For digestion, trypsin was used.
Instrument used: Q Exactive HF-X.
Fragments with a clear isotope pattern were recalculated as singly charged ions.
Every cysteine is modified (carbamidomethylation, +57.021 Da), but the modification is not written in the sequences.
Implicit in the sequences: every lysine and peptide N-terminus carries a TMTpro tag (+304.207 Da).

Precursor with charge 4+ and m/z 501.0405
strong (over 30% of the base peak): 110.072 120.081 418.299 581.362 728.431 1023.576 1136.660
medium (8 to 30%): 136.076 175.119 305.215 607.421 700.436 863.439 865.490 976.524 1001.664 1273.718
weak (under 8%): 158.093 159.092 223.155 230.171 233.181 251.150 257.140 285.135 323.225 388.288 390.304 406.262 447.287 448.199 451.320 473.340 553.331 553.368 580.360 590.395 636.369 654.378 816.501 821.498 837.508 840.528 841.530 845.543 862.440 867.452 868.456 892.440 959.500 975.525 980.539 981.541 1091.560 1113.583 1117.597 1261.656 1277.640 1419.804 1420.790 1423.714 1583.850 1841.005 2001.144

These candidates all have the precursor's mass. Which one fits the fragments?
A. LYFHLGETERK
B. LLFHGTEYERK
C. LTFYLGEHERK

LYFHLGETERK, choice A.

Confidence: 0.99
Identified fragments:
- y1, 451.320
- y2, 607.421
- y4, 837.508
- y6, 1023.576
- y7, 1136.660
- y8, 1273.718
- y9, 1420.790
- y10, 1583.850
- b1, 418.299
- b2, 581.362
- b3, 728.431
- b4, 865.490
- y2-17, 590.395
- a1, 390.304
- a2, 553.368
- a3, 700.436
- p, 2001.144
- internal HL-28, 223.155
- internal HL, 251.150
- internal FH-28, 257.140
- internal FH, 285.135
- internal YFH, 448.199
- Imm-H, 110.072
- Imm-F, 120.081
- Imm-Y, 136.076
- whole tag, 305.215